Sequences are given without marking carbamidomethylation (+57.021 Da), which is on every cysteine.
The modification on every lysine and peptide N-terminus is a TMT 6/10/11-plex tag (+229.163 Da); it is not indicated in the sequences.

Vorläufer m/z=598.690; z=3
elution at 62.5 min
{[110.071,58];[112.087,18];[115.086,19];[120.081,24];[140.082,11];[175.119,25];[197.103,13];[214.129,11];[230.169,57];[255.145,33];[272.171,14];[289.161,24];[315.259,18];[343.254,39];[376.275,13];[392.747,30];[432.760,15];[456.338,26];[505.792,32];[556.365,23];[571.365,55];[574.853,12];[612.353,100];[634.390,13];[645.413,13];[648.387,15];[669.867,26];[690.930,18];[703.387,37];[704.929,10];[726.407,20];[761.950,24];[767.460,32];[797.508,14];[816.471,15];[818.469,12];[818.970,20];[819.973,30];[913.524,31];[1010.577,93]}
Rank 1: ILN(+0.98)GRPPLGFLNPR
Estimated probability: 99%
Molecular formula: C80[13C]4H137N22[15N]O20 | Explained intensity: 74% | Backbone bonds with an ion: 12 of 13 | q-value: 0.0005 | Measured neutral mass: 1793.048 Da
Matched peaks:
* 112.087 = imm. R-NH3
* 120.081 = imm. F
* 175.119 = y1
* 214.129 = GR internal
* 230.169 = tag ion
* 255.145 = y2-NH3
* 272.171 = y2
* 315.259 = a1
* 343.254 = b1
* 392.747 = b5^2
* 432.760 = b6-NH3^2
* 456.338 = b2
* 505.792 = y9^2
* 571.365 = b3
* 574.853 = b9^2
* 612.353 = y11^2
* 648.387 = b10^2
* 669.867 = y12^2
* 703.387 = y6
* 704.929 = b11^2
* 726.407 = y13^2
* 761.950 = b12^2
* 767.460 = b5-NH3
* 816.471 = y7
* 913.524 = y8
* 1010.577 = y9

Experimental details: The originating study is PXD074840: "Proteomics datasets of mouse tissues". The sample analysed here came from Mus musculus. Protein digestion was performed with trypsin. These are HCD spectra acquired on Orbitrap Exploris 240.